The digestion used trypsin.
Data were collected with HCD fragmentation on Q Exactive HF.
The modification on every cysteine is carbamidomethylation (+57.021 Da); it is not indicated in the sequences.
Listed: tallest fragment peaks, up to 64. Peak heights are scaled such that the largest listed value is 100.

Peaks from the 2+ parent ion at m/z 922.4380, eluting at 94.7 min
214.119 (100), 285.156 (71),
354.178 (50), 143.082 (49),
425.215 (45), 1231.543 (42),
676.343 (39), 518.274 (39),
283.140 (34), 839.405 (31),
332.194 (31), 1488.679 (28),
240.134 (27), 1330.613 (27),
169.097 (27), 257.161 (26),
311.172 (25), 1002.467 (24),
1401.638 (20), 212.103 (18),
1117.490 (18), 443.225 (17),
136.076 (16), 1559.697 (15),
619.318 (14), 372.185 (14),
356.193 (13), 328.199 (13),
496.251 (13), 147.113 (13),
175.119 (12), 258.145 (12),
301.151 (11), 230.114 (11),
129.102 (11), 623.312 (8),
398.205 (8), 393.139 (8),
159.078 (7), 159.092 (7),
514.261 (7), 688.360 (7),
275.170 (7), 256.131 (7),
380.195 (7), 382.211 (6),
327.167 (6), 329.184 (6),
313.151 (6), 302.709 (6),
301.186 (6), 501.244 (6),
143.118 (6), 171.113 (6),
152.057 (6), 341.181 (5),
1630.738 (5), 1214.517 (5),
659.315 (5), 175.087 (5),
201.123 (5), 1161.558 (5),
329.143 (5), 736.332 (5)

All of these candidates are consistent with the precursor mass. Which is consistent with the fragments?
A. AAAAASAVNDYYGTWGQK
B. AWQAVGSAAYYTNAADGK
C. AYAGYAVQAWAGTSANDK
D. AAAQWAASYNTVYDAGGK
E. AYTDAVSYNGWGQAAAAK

(A)
Matched b and y ions stand at 21 for A, 4 for B, 1 for C, 5 for D and 1 for E.

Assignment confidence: 99%
Labelled peaks: 129.102 y1-18; 136.076 Imm-Y; 143.082 b2; 143.118 int(AV-28); 147.113 y1; 159.078 int(AS); 159.092 Imm-W; 171.113 int(AV); 212.103 int(AAS-18); 214.119 b3; 230.114 int(AAS); 257.161 y2-18; 258.145 y2-17; 275.170 y2; 285.156 b4; 301.151 int(AAAS); 328.199 a5; 329.143 int(VND); 329.184 int(ASAV); 332.194 y3; 356.193 b5; 372.185 int(SAVN); 393.139 int(NDY); 425.215 b6-18; 443.225 b6; 496.251 b7-18; 501.244 y4-17; 514.261 b7; 518.274 y4; 619.318 y5; 659.315 y6-17; 676.343 y6; 736.332 y13-17^2; 839.405 y7; 1002.467 y8; 1117.490 y9; 1214.517 y10-17; 1231.543 y10; 1330.613 y11; 1401.638 y12; 1488.679 y13; 1559.697 y14; 1630.738 y15